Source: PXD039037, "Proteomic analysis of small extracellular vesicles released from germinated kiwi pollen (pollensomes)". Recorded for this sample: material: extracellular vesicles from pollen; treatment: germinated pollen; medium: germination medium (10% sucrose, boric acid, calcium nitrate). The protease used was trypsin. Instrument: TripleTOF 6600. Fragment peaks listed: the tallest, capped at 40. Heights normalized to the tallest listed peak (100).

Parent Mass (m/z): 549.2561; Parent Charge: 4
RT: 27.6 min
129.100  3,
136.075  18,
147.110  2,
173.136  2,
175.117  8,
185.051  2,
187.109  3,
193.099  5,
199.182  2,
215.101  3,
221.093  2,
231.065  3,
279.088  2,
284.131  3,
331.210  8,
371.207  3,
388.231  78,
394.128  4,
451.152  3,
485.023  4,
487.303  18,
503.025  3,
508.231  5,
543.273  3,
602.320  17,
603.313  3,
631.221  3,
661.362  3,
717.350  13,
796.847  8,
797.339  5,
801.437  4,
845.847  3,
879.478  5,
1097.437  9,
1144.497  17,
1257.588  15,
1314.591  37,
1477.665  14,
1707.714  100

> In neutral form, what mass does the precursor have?
The value is 2192.995 Da, the product of (m/z − 1.00728) and 4.

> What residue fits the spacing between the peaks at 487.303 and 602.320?
The gap comes to 115.017. The residue that fits is aspartate (D), residue mass 115.027.

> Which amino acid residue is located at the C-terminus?
It is arginine (R).

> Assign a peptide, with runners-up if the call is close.
RDDEDRLDEIGYDDVGGVR, high

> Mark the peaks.
136.075 -> imm Y, 175.117 -> y1, 187.109 -> internal DV-CO, 193.099 -> internal GY-CO, 215.101 -> internal DV, 221.093 -> internal GY, 331.210 -> y3, 371.207 -> y4-NH3, 388.231 -> y4, 394.128 -> internal YDD, 487.303 -> y5, 508.231 -> b8²⁺, 602.320 -> y6, 631.221 -> b5, 717.350 -> y7, 796.847 -> b13²⁺, 845.847 -> b14-NH3²⁺, 1144.497 -> b9, 1257.588 -> b10, 1314.591 -> b11, 1477.665 -> b12, 1707.714 -> b14

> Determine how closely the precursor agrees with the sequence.
From the calculated m/z, 549.2556, an error of +0.9 ppm follows.

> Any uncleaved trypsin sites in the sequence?
2 skipped, after R1 and R6.

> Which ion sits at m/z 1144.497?
Assignment for m/z 1144.497: b9, i.e. the first 9 residues (RDDEDRLDE), charge 1+.

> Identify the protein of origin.
Cell division cycle protein like (CEY00_Acc30131, A0A2R6PEX0), residues 196 to 214; number of other genes with the same peptide: 1.